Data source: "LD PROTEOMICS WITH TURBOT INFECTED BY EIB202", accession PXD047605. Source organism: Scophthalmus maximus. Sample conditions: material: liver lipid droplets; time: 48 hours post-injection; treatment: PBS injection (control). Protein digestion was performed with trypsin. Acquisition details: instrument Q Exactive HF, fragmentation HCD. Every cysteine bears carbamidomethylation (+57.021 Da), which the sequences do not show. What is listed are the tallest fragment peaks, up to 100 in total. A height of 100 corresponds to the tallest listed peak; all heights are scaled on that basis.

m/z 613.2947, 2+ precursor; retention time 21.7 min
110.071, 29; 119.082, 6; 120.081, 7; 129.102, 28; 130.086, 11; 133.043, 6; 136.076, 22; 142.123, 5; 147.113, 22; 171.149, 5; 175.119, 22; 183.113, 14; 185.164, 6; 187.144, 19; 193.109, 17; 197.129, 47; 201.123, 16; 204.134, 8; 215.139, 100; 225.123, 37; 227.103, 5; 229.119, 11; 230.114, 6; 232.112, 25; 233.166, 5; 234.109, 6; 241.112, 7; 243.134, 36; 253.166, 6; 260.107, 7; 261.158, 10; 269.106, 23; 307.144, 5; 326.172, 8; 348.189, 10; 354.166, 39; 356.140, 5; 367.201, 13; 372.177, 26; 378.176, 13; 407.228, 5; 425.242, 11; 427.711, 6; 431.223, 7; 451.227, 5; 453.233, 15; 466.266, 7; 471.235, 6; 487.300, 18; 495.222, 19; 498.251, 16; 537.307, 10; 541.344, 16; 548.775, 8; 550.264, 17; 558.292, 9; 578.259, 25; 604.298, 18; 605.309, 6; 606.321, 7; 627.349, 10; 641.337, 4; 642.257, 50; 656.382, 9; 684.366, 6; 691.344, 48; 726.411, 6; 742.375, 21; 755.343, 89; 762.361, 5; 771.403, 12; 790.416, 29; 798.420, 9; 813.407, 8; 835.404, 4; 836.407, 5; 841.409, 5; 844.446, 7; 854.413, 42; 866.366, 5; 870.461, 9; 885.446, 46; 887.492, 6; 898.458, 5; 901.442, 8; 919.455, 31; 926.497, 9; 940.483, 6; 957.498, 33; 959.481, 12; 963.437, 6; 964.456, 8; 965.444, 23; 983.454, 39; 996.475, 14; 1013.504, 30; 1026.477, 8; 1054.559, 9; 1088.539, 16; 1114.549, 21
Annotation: 129.10 = y1-H2O; 130.09 = y1-NH3; 147.11 = y1; 215.14 = a2; 225.12 = b2-H2O; 243.13 = b2; 261.16 = y2; 348.19 = y3; 354.17 = b3-H2O; 372.18 = b3; 378.18 = y6++; 427.71 = y7++; 431.22 = y4-CH4SO; 453.23 = b4-H2O; 495.22 = y4; 548.78 = y9++; 578.26 = y5-CH4SO; 642.26 = y5; 691.34 = y6-CH4SO; 755.34 = y6; 790.42 = y7-CH4SO; 836.41 = y7-H2O; 854.41 = y7; 919.46 = y8-CH4SO; 965.44 = b8; 983.45 = y8
Best candidate: ELEVLM[Oxidation]M[Oxidation]SNK (99%)
Modifications: oxidation on M6 and oxidation on M7 | Elemental formula: C50H88N12O19S2 | Explained intensity: 47% | Bonds covered: 9 of 9 | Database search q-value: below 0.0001